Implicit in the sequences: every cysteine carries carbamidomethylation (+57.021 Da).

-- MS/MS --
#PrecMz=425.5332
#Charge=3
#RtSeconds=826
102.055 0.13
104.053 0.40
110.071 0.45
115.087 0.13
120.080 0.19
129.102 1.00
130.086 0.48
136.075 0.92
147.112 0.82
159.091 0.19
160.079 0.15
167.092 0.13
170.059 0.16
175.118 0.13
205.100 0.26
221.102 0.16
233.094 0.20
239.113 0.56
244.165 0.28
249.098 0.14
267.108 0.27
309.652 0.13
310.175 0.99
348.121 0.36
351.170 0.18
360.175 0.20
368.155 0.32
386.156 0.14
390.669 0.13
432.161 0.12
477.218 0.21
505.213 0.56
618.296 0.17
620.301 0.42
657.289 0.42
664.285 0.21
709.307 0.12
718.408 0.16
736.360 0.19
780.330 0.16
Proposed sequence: THEHITMDYK
Certainty: secure, 99%
Lower-ranked matches: none found
PTMs: none; Molecular formula: C55H83N15O18S; Theoretical neutral mass: 1273.5761 Da; Bonds covered: 7 of 9; Cleavage: one end was not made by the enzyme; Residues whose order the peaks leave open: T1-H2, M7-D8
Assignments: imm(E) at 102.055, imm(M) at 104.053, imm(H) at 110.071, y1-H2O at 129.102, y1-NH3 at 130.086, imm(Y) at 136.075, y1 at 147.112, int. TM-CO at 205.100, b2-H2O at 221.102, int. TM at 233.094, b2 at 239.113, int. HE-H2O at 249.098, int. HE at 267.108, b5(2+) at 309.652, y2 at 310.175, int. TMD at 348.121, b6-H2O(2+) at 351.170, b6(2+) at 360.175, b3 at 368.155, a4 at 477.218, b4 at 505.213, b5 at 618.296, y5 at 657.289

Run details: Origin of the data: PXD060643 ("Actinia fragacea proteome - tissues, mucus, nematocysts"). Derived from Actinia fragacea. Sample details: extract: SDT buffer protein extract, trypsin digest. For digestion, trypsin was used. Tandem mass spectra were obtained on Q Exactive HF.